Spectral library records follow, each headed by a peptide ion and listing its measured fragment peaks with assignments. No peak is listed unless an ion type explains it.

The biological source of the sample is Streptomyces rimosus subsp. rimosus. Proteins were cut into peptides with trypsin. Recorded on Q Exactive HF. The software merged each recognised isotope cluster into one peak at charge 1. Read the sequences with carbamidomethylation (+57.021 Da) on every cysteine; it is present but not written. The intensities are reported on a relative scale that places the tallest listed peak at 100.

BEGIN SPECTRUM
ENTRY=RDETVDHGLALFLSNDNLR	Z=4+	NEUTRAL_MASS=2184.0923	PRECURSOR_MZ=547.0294
910.404 | 100 = b_8 / 1094.527 | 82 = b_10 / 1023.490 | 44 = b_9 / 1091.597 | 34 = y_9 / 853.382 | 32 = b_7 / 718.349 | 28 = y_6
995.494 | 23 = a_9 / 716.323 | 20 = b_6 / 1207.611 | 20 = b_11 / 175.120 | 12 = y_1 / 631.318 | 11 = y_5 / 517.276 | 8 = y_4
892.393 | 8 = b_8-H2O / 402.247 | 8 = y_3 / 1076.515 | 5 = b_10-H2O / 1354.680 | 5 = b_12 / 701.326 | 4 = y_6-NH3 / 831.438 | 3 = y_7
157.134 | 3 = int. LA-CO / 171.113 | 3 = int. GL / 185.129 | 3 = int. LA / 201.123 | 3 = int. TV / 242.150 | 3 = int. GLA / 814.414 | 3 = y_7-NH3
1005.479 | 3 = b_9-H2O / 1066.529 | 3 = a_10 / 601.296 | 3 = b_5 / 1326.685 | 2 = a_12 / 253.093 | 2 = int. DH / 418.188 | 2 = b_7-H2O^2
158.092 | 2 = y_1-NH3 / 228.134 | 2 = int. NL
END SPECTRUM
Chance of being right: 0.99